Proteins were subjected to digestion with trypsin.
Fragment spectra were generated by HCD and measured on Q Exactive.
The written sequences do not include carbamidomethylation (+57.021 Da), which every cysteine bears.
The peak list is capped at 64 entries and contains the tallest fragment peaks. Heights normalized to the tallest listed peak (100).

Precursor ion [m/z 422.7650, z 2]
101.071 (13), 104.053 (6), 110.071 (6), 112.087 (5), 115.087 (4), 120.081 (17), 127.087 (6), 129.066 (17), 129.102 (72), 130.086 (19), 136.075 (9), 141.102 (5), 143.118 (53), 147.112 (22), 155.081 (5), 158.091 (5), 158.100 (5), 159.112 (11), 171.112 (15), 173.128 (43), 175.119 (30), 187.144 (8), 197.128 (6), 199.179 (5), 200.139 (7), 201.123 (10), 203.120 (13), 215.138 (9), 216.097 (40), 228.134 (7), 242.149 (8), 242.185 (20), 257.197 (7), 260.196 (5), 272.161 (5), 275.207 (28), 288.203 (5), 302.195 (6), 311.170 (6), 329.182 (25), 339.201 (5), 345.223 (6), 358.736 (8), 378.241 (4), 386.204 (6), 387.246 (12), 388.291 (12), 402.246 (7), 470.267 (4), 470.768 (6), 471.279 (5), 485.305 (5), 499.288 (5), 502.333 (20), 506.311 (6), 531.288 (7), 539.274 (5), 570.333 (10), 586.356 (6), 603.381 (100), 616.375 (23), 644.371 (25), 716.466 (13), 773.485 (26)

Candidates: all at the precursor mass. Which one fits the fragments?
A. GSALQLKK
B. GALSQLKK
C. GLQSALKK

It is B, GALSQLKK.

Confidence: almost certain, 98%
Peaks accounted for: 147.11 [y1 +K], 275.21 [y2 +K], 388.29 [y3 +L], 603.38 [y5 +SQ], 302.20 [y5²⁺], 716.47 [y6 +L], 358.74 [y6²⁺], 129.07 [b2 +GA], 242.15 [b3 +L], 329.18 [b4 +S], 129.10 [y1-H2O], 130.09 [y1-NH3], 257.20 [y2-H2O], 586.36 [y5-NH3], 311.17 [b4-H2O], 101.07 [a2], 272.16 [internal ALS]